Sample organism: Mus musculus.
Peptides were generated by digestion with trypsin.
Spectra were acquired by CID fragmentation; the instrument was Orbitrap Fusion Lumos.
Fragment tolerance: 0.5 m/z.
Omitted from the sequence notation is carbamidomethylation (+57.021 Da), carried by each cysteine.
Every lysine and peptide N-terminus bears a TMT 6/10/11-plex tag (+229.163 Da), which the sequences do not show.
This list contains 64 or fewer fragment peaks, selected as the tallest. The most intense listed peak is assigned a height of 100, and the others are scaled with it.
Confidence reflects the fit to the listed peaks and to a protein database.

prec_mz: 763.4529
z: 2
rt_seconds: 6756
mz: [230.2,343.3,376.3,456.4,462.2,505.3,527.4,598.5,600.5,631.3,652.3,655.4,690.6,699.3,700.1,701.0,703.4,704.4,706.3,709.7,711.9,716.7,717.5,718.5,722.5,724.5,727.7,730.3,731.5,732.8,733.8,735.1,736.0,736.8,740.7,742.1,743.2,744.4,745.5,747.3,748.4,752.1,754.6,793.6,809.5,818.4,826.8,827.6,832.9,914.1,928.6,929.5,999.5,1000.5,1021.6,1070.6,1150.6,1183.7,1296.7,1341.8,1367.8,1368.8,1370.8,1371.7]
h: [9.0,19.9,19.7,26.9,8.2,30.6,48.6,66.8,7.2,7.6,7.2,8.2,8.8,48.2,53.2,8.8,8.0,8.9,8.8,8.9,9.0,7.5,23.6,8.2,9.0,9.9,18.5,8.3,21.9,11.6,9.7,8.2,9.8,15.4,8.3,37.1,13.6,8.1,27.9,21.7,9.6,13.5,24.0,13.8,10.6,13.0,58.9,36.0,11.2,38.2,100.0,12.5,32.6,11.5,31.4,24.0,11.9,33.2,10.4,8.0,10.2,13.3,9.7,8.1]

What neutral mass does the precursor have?
The neutral mass is 1524.891 Da, from (m/z − 1.00728) × 2.

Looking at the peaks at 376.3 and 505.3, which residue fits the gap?
Observed 129.0, residue mass 129.0, matched to glutamate (E).

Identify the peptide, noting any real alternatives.
ILAAPNPDEK (prob. 0.99)

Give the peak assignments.
m/z 343.3: b1
m/z 376.3: y1
m/z 456.4: b2
m/z 505.3: y2
m/z 527.4: b3
m/z 598.5: b4
m/z 717.5: y4
m/z 718.5: y4 M+1
m/z 754.6: prec-H2O++
m/z 809.5: b6
m/z 928.6: y6
m/z 929.5: y6 M+1
m/z 999.5: y7
m/z 1000.5: y7 M+1
m/z 1021.6: b8
m/z 1070.6: y8
m/z 1150.6: b9
m/z 1183.7: y9

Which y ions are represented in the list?
y1, y2, y4, y6, y7, y8 and y9.